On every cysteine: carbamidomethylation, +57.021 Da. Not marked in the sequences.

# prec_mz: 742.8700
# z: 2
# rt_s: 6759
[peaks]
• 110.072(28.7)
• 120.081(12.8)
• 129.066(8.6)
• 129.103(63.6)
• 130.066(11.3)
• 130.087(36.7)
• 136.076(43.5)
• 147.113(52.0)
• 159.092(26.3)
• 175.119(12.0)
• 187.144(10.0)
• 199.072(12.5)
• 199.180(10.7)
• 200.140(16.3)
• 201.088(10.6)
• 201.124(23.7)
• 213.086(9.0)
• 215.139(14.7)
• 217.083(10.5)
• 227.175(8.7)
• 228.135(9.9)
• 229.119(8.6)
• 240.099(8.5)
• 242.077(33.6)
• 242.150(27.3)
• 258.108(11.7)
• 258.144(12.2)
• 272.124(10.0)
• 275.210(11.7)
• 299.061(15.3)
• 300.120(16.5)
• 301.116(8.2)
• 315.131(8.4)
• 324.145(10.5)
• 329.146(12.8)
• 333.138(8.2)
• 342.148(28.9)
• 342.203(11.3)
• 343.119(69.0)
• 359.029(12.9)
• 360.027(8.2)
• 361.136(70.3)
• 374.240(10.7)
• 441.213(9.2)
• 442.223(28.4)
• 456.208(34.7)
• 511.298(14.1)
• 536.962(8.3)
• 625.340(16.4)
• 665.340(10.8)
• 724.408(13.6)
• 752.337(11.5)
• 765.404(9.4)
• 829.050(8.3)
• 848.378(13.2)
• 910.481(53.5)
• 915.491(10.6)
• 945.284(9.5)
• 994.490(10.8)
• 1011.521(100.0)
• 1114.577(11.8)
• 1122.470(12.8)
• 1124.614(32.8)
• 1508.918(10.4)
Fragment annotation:
147.113	y1
374.240	y3
511.298	y4
625.340	y5
724.408	y6
910.481	y8
1011.521	y9
1124.614	y10
361.136	b3
129.103	y1-H2O
130.087	y1-NH3
994.490	y9-NH3
242.077	b2-H2O
456.208	b4-H2O
333.138	a3
187.144	internal TI-CO
200.140	internal NL-CO
215.139	internal TI
228.135	internal NL
329.146	internal DVN
110.072	immonium H
Matches:
#1 [Carbamyl]-SETITADVNHNLK | 99%
PTMs: carbamylation on the N-terminus
Chemical formula: C61H101N19O24
Theoretical neutral mass: 1483.7267 Da
Error: -0.8 ppm
Explained intensity: 50%
Bond coverage: 8 of 12
Measured neutral mass: 1483.725 Da
Order not shown by the fragments: S1-T3, A6-D7, N11-L12

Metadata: Sample organism: Homo sapiens. Conditions of this sample: strain: HEK293T; material: cells; method: Q Exactive, data-dependent MS/MS. Peptides were generated by digestion with trypsin. Spectra were acquired by HCD fragmentation.